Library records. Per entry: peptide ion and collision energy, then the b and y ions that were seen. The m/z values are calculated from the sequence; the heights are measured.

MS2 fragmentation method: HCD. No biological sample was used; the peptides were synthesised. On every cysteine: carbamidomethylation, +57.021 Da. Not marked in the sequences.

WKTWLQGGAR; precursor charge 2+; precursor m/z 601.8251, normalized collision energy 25
(175.119 2) y1,
(303.178 1) y3,
(315.182 33) b2,
(360.199 8) y4,
(416.229 12) b3,
(488.258 10) y5,
(508.785 21) y9 2+,
(601.342 31) y6,
(715.393 3) b5,
(787.421 26) y7,
(843.451 2) b6,
(888.469 100) y8,
(1016.564 3) y9,
(1028.531 1) b9

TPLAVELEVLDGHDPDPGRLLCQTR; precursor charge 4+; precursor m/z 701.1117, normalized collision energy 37
(175.119 3) y1,
(199.108 6) b2,
(312.192 6) b3,
(383.229 5) b4,
(482.297 2) b5,
(550.803 100) y9 2+,
(564.256 1) y4,
(611.340 2) b6,
(656.843 22) y11 2+,
(714.357 2) y12 2+,
(790.424 2) y6,
(811.397 8) y14 2+,
(853.467 1) b8,
(868.910 5) y15 2+,
(925.452 5) y16 2+,
(974.987 3) y17 2+,
(1039.508 2) y18 2+,
(1096.050 1) y19 2+,
(1100.599 7) y9,
(1312.679 2) y11

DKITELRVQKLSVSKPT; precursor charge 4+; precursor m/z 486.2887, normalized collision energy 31
(120.066 6) y1,
(217.118 100) y2,
(244.129 58) b2,
(345.213 10) y3,
(357.213 35) b3,
(366.219 6) y7 2+,
(428.748 6) b7 2+,
(430.266 10) y8 2+,
(432.245 39) y4,
(442.270 32) b11 3+,
(452.617 61) y12 3+,
(471.280 16) b12 3+,
(478.282 6) b8 2+,
(495.631 10) y13 3+,
(529.314 74) y14 3+,
(531.314 23) y5,
(542.311 10) b9 2+,
(567.009 90) y15 3+,
(576.012 13) b15 3+,
(587.304 10) b5,
(606.359 23) b10 2+,
(618.346 61) y6,
(662.901 6) b11 2+,
(678.422 6) y12 2+,
(731.430 10) y7,
(742.943 19) y13 2+,
(793.467 19) y14 2+

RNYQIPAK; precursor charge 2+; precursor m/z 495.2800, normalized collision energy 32
(147.113 42) y1,
(218.150 17) y2,
(271.151 2) b2,
(281.640 17) b4 2+,
(315.203 100) y3,
(338.182 6) b5 2+,
(386.709 2) b6 2+,
(428.287 4) y4,
(434.215 4) b3,
(562.273 50) b4,
(675.357 84) b5,
(833.452 1) y7,
(843.447 18) b7

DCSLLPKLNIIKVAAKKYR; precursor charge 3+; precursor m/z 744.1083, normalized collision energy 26
(175.119 33) y1,
(276.065 12) b2,
(363.097 11) b3,
(466.277 6) y3,
(476.181 15) b4,
(482.309 7) y8 2+,
(577.816 4) b10 2+,
(589.265 11) b5,
(652.414 10) y11 2+,
(665.409 9) y5,
(736.446 18) y6,
(821.530 100) y14 2+,
(835.515 15) y7,
(878.072 25) y15 2+,
(934.614 8) y16 2+,
(963.610 8) y8,
(978.130 22) y17 2+

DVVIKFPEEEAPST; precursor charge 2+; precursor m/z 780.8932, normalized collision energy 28
(207.098 7) y2,
(215.103 19) b2,
(304.150 100) y3,
(314.171 27) b3,
(375.187 10) y4,
(427.255 10) b4,
(555.350 3) b5,
(593.803 3) b10 2+,
(629.322 1) b11 2+,
(702.419 14) b6,
(859.368 6) y8,
(928.514 2) b8,
(1006.436 6) y9,
(1057.556 2) b9,
(1134.531 8) y10,
(1186.599 6) b10,
(1247.615 7) y11,
(1257.636 32) b11,
(1346.684 2) y12

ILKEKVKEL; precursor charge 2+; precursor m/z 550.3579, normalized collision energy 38
(132.102 22) y1,
(227.175 26) b2,
(261.145 6) y2,
(355.270 4) b3,
(389.239 62) y3,
(420.289 3) b7 2+,
(437.274 65) y7 2+,
(484.313 21) b4,
(484.811 15) b8 2+,
(488.308 24) y4,
(493.816 51) y8 2+,
(612.408 7) b5,
(616.403 41) y5,
(711.476 13) b6,
(745.445 62) y6,
(839.571 2) b7,
(873.540 100) y7,
(968.614 7) b8,
(986.624 31) y8

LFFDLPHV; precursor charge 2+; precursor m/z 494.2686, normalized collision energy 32
(118.086 1) y1,
(255.145 25) y2,
(261.160 20) b2,
(352.198 100) y3,
(364.192 1) y6 2+,
(437.727 1) y7 2+,
(465.282 15) y4,
(523.255 1) b4,
(580.309 22) y5,
(727.377 69) y6,
(874.446 19) y7

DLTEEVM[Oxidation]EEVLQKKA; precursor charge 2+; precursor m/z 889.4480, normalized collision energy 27
(218.150 60) y2,
(229.118 50) b2,
(330.166 38) b3,
(346.245 69) y3,
(459.209 24) b4,
(474.303 46) y4,
(587.388 56) y5,
(588.251 47) b5,
(595.826 10) y10 2+,
(660.347 25) y11 2+,
(686.456 20) y6,
(687.320 26) b6,
(724.869 40) y12 2+,
(775.393 100) y13 2+,
(815.499 23) y7,
(831.935 39) y14 2+,
(834.355 14) b7,
(844.924 13) b14 2+,
(944.541 29) y8,
(963.398 14) b8,
(1091.577 55) y9,
(1092.440 17) b9,
(1190.645 36) y10,
(1191.509 16) b10,
(1304.593 6) b11,
(1319.688 18) y11,
(1448.730 7) y12

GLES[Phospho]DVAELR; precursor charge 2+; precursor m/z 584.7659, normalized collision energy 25
(171.113 36) b2,
(175.119 25) y1,
(288.203 43) y2,
(300.155 14) b3,
(417.246 44) y3,
(488.283 100) y4,
(499.713 67) y8 2+,
(556.255 16) y9 2+,
(582.181 13) b5,
(587.351 26) y5,
(681.249 7) b6,
(702.378 16) y6,
(752.286 5) b7,
(869.376 49) y7,
(881.329 8) b8,
(998.419 22) y8

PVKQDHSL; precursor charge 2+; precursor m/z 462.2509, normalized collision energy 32
(110.071 12) imm(H),
(132.102 9) y1,
(197.128 35) b2,
(219.134 27) y2,
(353.188 26) b6 2+,
(356.193 28) y3,
(364.190 15) y6 2+,
(396.704 19) b7 2+,
(471.220 12) y4,
(568.309 9) b5,
(599.278 16) y5,
(705.368 9) b6,
(727.373 100) y6,
(826.442 44) y7